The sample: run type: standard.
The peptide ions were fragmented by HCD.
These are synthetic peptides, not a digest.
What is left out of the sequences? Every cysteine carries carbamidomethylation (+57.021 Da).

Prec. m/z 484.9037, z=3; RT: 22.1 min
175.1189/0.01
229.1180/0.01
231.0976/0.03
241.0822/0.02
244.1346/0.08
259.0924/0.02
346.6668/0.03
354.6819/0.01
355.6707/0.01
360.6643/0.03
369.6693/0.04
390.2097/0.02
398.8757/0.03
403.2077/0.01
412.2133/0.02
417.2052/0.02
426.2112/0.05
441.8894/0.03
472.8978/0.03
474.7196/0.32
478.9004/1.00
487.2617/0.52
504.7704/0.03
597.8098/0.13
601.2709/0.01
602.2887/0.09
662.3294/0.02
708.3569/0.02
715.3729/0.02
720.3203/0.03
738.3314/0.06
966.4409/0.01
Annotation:
y1 +R: 175.1189
y3 +SQ: 390.2097
y4 +P: 487.2617
y4(2+): 244.1346
y5 +D: 602.2887
y6 +L: 715.3729
y8(2+) +RH: 504.7704
y9(2+) +W: 597.8098
y9(3+): 398.8757
y10(2+) +E: 662.3294
y10(3+): 441.8894
b2 +EE: 259.0924
b4 +WR: 601.2709
b5 +H: 738.3314
b5(2+): 369.6693
b6(2+) +L: 426.2112
b7 +D: 966.4409
b2-18: 241.0822
b5-18: 720.3203
b5-18(2+): 360.6643
b6-18(2+): 417.2052
b7-18(2+): 474.7196
a2: 231.0976
precursor-18(3+): 478.9004
LD internal: 229.1180
Best hit: EEWRHLDPSQR
Match probability: 0.99
Also possible: -
Modifications: none
Share of listed intensity explained: 95%
Bonds covered: 9 of 10
Measured neutral mass: 1451.689 Da
Residues the ladder does not order: S9-Q10